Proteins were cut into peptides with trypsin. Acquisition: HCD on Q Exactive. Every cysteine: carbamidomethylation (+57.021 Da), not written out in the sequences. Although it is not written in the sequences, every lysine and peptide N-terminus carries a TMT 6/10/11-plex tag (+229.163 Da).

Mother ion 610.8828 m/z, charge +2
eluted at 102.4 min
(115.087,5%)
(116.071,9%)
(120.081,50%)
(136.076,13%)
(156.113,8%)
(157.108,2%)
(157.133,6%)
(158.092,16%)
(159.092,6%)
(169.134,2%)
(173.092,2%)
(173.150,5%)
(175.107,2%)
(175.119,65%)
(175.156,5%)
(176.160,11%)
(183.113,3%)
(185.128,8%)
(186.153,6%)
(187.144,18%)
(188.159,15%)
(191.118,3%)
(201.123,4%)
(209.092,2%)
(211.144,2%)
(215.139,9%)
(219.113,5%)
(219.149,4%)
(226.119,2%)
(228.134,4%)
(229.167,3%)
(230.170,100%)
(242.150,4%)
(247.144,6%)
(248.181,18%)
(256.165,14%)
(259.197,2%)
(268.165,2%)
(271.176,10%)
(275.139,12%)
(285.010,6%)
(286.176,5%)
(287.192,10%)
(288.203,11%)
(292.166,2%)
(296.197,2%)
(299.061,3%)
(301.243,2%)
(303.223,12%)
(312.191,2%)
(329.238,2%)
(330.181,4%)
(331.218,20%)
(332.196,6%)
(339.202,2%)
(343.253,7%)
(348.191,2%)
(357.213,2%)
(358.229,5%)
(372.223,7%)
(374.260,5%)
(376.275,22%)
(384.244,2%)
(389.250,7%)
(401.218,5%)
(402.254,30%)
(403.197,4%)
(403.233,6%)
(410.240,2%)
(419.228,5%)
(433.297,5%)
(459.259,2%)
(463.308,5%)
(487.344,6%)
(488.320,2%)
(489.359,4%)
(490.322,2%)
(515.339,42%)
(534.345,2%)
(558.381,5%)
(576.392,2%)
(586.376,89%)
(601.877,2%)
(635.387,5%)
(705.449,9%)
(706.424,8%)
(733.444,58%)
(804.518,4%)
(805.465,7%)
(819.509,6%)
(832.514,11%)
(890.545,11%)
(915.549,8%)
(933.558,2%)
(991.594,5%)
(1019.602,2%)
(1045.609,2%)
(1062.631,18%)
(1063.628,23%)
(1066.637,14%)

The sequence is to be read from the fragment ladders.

Given a precursor m/z of 610.8828 and a charge of 2+, the neutral mass equals 1219.751 Da.

For the y series, read from the C-terminus and start from water plus a proton (19.018):
y1 175.119: +156.101 = R
y2 288.203: +113.084 = L/I
y3 389.250: +101.047 = T
y4 488.320: +99.070 = V
y5 635.387: +147.067 = F
y6 706.424: +71.037 = A
y7 819.509: +113.085 = L/I
y8 890.545: +71.036 = A
Beyond the last y ion, up to the whole peptide (MH+): 330.21 = T with the terminal +229.16

Starting from a proton (1.007), the b series reads from the N-terminus:
b1 331.218: +330.211 = T with the terminal +229.16
b2 402.254: +71.036 = A
b3 515.339: +113.085 = L/I
b4 586.376: +71.037 = A
b5 733.444: +147.068 = F
b6 832.514: +99.070 = V
b7 933.558: +101.044 = T
Beyond the last b ion, up to the whole peptide (MH+, less water): 269.19 = tentatively L/I + R, order unknown

The matched peptide is TALAFVTLR, calculated mass 1219.749 Da. Caveat: nothing in these steps tells L from I.

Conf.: 99%
Marked peaks: 120.081: immonium F, 157.108: y1-H2O, 157.133: int AL-CO, 158.092: y1-NH3, 175.119: y1, 183.113: int VT-H2O, 185.128: int AL, 187.144: int TL-CO, 191.118: int AF-CO, 201.123: int VT, 215.139: int TL, 219.113: int AF, 219.149: int FV-CO, 230.170: tag ion, 247.144: int FV, 256.165: int ALA, 271.176: y2-NH3, 288.203: y2, 303.223: a1, 330.181: int FVT-H2O, 331.218: b1, 332.196: int LAF, 348.191: int FVT, 372.223: y3-NH3, 374.260: a2, 384.244: b2-H2O, 389.250: y3, 402.254: b2, 403.233: int ALAF, 419.228: int AFVT, 487.344: a3, 488.320: y4, 515.339: b3, 558.381: a4, 586.376: b4, 601.877: precursor-H2O²⁺, 635.387: y5, 705.449: a5, 706.424: y6, 733.444: b5, 804.518: a6, 819.509: y7, 832.514: b6, 890.545: y8, 915.549: b7-H2O, 933.558: b7